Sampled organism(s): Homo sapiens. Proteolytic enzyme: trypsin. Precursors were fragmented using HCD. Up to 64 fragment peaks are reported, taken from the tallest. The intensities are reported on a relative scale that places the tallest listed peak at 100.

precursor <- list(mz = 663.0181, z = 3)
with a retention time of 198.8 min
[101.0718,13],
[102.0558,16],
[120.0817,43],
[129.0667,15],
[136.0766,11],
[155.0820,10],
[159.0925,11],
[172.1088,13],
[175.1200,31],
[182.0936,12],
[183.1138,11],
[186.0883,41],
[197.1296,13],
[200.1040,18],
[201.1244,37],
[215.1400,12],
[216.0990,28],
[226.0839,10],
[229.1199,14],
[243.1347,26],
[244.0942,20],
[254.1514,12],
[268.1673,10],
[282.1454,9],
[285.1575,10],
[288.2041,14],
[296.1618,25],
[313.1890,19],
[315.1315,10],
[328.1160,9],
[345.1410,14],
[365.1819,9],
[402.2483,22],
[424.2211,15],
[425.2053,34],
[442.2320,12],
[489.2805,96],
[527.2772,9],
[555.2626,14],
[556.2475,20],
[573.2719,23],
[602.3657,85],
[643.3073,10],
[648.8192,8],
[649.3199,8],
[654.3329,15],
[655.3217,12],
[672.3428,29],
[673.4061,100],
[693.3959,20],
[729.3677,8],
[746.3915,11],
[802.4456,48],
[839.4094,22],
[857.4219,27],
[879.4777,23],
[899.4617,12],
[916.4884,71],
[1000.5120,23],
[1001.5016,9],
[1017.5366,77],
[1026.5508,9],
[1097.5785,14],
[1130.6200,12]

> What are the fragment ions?
175.1200 = y1+, 288.2041 = y2+, 402.2483 = y3+, 489.2805 = y4+, 602.3657 = y5+, 673.4061 = y6+, 802.4456 = y7+, 916.4884 = y8+, 1017.5366 = y9+, 1130.6200 = y10+, 200.1040 = b2+, 313.1890 = b3+, 442.2320 = b4+, 573.2719 = b5+, 672.3428 = b6+, 729.3677 = b7+, 857.4219 = b8+, 899.4617 = y8-NH3+, 1000.5120 = y9-NH3+, 182.0936 = b2-H2O+, 296.1618 = b3-NH3+, 424.2211 = b4-H2O+, 425.2053 = b4-NH3+, 555.2626 = b5-H2O+, 556.2475 = b5-NH3+, 654.3329 = b6-H2O+, 655.3217 = b6-NH3+, 839.4094 = b8-H2O+, 101.0718 = a1+, 172.1088 = a2+, 183.1138 = LS-H2O internal, 186.0883 = GQ internal, 197.1296 = IT-H2O internal, 201.1244 = LS internal, 215.1400 = IT internal, 216.0990 = TN internal, 226.0839 = NE-H2O internal, 243.1347 = LE internal, 244.0942 = NE internal, 285.1575 = VGQ internal, 315.1315 = NEA internal, 345.1410 = TNE internal, 102.0558 = immonium E

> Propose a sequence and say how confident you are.
QALEMVGQITNEALSNIR
Estimated confidence: 0.99
Other candidates: none found

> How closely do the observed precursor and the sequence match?
Expected m/z 663.0141; deviation +6.1 ppm.